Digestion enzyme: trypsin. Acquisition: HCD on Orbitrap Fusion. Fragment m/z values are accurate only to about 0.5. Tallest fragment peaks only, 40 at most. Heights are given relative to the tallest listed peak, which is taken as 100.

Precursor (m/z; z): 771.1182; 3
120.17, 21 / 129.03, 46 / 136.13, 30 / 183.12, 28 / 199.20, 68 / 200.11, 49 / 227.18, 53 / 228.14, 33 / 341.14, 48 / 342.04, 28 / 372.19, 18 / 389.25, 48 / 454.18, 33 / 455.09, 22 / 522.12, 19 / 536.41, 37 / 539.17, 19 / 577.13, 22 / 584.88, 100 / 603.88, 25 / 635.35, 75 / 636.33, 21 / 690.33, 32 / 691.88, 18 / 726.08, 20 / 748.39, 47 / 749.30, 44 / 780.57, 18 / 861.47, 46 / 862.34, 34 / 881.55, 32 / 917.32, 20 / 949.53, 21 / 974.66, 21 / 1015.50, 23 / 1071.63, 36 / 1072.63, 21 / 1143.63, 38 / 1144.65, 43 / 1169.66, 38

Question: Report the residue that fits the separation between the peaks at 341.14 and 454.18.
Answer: The gap comes to 113.04. The residue that fits is leucine or isoleucine (L/I), residue mass 113.08.

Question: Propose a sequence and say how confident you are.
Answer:
* LLNILEKGFDPPIIIFVNQK, probability 0.99

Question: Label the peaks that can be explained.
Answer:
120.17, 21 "immonium F" / 129.03, 46 "y1-H2O" / 136.13, 30 "?" / 183.12, 28 "?" / 199.20, 68 "a2" / 200.11, 49 "?" / 227.18, 53 "b2" / 228.14, 33 "?" / 341.14, 48 "b3" / 342.04, 28 "?" / 372.19, 18 "y3-NH3" / 389.25, 48 "y3" / 454.18, 33 "b4" / 455.09, 22 "?" / 522.12, 19 "?" / 536.41, 37 "y9^2+" / 539.17, 19 "?" / 577.13, 22 "?" / 584.88, 100 "y10^2+" / 603.88, 25 "?" / 635.35, 75 "y5" / 636.33, 21 "y5 isotope" / 690.33, 32 "?" / 691.88, 18 "?" / 726.08, 20 "b13^2+" / 748.39, 47 "y6" / 749.30, 44 "?" / 780.57, 18 "?" / 861.47, 46 "y7" / 862.34, 34 "?" / 881.55, 32 "b8" / 917.32, 20 "?" / 949.53, 21 "?" / 974.66, 21 "y8" / 1015.50, 23 "?" / 1071.63, 36 "y9" / 1072.63, 21 "y9 isotope" / 1143.63, 38 "b10" / 1144.65, 43 "?" / 1169.66, 38 "?"

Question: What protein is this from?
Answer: Probable ATP-dependent RNA helicase DDX23 (ddx23.S, A0A1L8H9N0), residues 637 to 656.

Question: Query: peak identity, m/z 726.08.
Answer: The peak at m/z 726.08 is assigned to b13^2+, which represents the first 13 residues (LLNILEKGFDPPI), charge 2+.